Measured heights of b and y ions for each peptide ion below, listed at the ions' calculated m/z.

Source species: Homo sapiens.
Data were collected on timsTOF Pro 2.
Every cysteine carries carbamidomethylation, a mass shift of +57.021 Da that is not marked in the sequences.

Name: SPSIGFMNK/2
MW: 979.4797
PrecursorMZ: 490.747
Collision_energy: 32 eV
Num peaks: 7
261.156 59 y2
272.124 67 b3
392.196 66 y3
596.286 74 y5
709.370 36 y6
796.402 100 y7
893.455 37 y8

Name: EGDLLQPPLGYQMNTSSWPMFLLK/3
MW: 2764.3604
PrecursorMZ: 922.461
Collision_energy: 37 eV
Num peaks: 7
528.266 65 b5
656.325 100 b6
748.443 47 y6
934.522 66 y7
1021.554 35 y8
1055.529 43 y18++
1582.776 46 y13

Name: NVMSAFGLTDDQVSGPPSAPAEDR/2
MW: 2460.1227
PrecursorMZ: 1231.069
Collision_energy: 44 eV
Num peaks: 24
419.188 6 y3
490.226 23 y4
503.228 32 b5
587.278 100 y5
650.297 28 b6
658.315 25 y6
707.318 34 b7
745.348 27 y7
820.402 22 b8
842.400 50 y8
921.450 37 b9
939.453 23 y9
996.474 46 y10
1036.477 40 b10
1083.506 27 y11
1151.504 11 b11
1279.562 51 b12
1310.634 31 y13
1378.631 19 b13
1425.661 15 y14
1465.663 14 b14
1522.684 25 b15
1540.687 7 y15
1641.735 26 y16